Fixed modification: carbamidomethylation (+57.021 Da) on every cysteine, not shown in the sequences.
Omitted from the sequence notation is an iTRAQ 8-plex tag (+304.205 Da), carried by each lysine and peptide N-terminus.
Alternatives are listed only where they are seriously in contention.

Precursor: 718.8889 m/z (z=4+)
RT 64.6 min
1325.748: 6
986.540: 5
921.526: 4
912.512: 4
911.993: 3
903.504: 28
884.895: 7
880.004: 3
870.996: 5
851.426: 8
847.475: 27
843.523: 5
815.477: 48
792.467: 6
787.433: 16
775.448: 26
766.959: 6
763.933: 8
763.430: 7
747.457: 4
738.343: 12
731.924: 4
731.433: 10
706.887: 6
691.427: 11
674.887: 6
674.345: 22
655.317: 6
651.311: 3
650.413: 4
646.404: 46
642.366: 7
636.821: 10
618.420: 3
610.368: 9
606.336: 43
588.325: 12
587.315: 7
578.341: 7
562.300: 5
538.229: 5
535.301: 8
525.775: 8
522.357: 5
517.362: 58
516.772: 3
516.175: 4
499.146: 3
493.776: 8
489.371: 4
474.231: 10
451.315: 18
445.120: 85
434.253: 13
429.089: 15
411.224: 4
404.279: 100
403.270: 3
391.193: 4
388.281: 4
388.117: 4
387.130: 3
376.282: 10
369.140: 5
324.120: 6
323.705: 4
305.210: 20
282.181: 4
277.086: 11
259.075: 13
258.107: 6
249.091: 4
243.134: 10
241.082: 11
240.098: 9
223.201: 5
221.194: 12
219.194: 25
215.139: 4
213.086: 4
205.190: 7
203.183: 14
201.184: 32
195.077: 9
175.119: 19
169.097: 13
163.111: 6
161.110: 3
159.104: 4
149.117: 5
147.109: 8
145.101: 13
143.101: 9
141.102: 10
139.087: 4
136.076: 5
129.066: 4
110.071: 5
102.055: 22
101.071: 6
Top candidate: VIEEQM(+15.99)EPALEKLSIM(+15.99)SER
Assignment confidence: high
Elemental formula: C109[13C]14H210N30[15N]2O41S2
Calculated monoisotopic mass: 2871.5183 Da
Precursor error: +2.8 ppm
Cleavages seen: 16 of 18
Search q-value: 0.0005
Source protein: Leucine-rich PPR motif-containing protein, mitochondrial (Lrpprc, Q5SGE0)
Location: 1223-1241
Measured neutral mass: 2871.526 Da
Order not shown by the fragments: P8-A9, S17-E18
Fragment ions: 404.28 is b1, 517.36 is b2, 815.48 is y12-CH4SO²⁺, 646.40 is b3, 903.50 is b5, 847.48 is y12²⁺, 775.45 is b4, 674.35 is y6-CH4SO, 102.06 is immonium E, 305.21 is whole tag, 175.12 is y1, 787.43 is y7-CH4SO, 738.34 is y6, 474.23 is y4-CH4SO, 731.43 is y10-CH4SO²⁺, 376.28 is a1, 610.37 is y8-CH4SO²⁺, 851.43 is y7, 763.93 is y10²⁺ 13C, 587.32 is y5-CH4SO, 763.43 is y10²⁺, 642.37 is y8²⁺, 101.07 is immonium Q, 706.89 is y9²⁺, 674.89 is y9-CH4SO²⁺, 538.23 is y4, 986.54 is b6-CH4SO, 843.52 is int. PALEK, 747.46 is a4, 391.19 is y3, 731.92 is y10-CH4SO²⁺ 13C, 411.22 is int. EPAL, 282.18 is int. PAL, 489.37 is a2, 651.31 is y5, 880.00 is y13-CH4SO²⁺, 911.99 is y13²⁺

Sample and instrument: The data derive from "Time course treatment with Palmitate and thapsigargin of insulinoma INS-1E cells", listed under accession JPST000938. Taxon: Rattus rattus. The sample: material: INS-1E insulinoma cells; strain: INS-1E. enzyme=trypsin. Instrument = LTQ Orbitrap Velos; fragmentation = HCD.